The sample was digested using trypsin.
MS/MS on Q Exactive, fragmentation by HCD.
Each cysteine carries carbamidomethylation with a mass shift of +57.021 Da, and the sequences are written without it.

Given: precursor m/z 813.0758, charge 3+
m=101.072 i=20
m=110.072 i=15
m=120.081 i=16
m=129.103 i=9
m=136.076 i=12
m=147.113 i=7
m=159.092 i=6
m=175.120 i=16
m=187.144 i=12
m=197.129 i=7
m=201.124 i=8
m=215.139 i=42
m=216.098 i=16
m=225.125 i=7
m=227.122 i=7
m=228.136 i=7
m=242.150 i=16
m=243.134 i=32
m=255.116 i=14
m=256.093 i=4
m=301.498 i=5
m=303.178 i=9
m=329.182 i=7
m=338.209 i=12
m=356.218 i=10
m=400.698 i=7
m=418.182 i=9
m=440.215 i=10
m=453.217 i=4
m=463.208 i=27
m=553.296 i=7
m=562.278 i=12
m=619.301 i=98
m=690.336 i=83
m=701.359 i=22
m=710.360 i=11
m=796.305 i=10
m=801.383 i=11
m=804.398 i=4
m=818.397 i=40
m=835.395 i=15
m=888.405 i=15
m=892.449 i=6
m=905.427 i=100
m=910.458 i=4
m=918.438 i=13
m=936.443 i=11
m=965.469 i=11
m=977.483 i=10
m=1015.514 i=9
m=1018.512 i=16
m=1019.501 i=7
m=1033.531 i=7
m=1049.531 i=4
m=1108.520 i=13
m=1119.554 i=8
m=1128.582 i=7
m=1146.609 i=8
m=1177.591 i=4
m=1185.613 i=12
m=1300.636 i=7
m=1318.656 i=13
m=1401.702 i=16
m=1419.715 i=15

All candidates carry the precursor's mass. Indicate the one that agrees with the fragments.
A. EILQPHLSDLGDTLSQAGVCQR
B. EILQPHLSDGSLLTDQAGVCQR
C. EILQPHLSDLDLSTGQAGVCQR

Candidate A: EILQPHLSDLGDTLSQAGVCQR. Looking at matched b and y ions, we get 19 for A, 12 for B and 12 for C.

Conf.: 99%
Interpreted peaks: y8 (905.427), y5 (619.301), y6 (690.336), a2 (215.139), y7 (818.397), b2 (243.134), y3 (463.208), b6-NH3 (701.359), Imm-Q (101.072), internal-LQ (242.150), y1 (175.120), internal-SQ (216.098), b13-H2O (1401.702), y9 (1018.512), y8-NH3 (888.405), b13 (1419.715), Imm-H (110.072), b12 (1318.656), y4 (562.278), b3-H2O (338.209), b13^2 (710.360), b3 (356.218), y18^2 (977.483), y2 (303.178), b9-H2O (1015.514), internal-LS (201.124), b10 (1146.609), y10 (1119.554), internal-LSQ (329.182), internal-AGV (228.136), b9 (1033.531), b2-H2O (225.125), y8^2 (453.217)